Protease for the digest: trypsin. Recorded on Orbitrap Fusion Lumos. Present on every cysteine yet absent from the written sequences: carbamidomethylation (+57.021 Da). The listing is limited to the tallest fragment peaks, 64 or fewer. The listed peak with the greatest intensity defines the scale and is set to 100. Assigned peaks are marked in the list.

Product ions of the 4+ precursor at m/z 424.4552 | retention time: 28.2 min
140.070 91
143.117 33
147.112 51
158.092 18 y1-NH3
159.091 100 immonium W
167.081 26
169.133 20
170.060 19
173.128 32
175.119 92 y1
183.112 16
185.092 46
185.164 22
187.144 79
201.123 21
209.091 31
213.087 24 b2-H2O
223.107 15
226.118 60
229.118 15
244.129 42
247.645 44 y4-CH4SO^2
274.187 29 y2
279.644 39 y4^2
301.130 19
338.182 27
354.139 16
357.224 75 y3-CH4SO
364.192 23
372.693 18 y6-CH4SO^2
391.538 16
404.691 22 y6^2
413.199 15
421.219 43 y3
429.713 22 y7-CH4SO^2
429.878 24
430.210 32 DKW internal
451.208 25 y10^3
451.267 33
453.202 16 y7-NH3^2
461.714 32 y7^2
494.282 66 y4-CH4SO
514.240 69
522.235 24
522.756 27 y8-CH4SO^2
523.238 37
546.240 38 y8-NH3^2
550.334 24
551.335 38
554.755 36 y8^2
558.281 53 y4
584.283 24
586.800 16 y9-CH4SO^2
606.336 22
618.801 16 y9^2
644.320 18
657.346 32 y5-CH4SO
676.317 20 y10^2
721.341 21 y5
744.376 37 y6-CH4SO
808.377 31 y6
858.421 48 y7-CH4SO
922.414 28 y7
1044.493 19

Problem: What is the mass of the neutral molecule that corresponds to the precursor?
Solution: Neutral mass: 1693.792 Da; formula: (m/z − 1.00728) × 4.

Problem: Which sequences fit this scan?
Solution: ETIDKWNSYHM(ox)VR
Match probability: 0.99

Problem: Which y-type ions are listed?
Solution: y1, y2, y3, y4, y5, y6, y7, y8, y9 and y10.

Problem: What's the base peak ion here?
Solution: For m/z 159.091, the assignment is immonium W: the immonium ion of tryptophan.

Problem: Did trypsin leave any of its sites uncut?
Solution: Cleavage did not occur after K5; the total is 1.

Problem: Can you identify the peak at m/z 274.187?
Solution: m/z 274.187 is due to y2, that is, the last 2 residues (VR), charge 1+.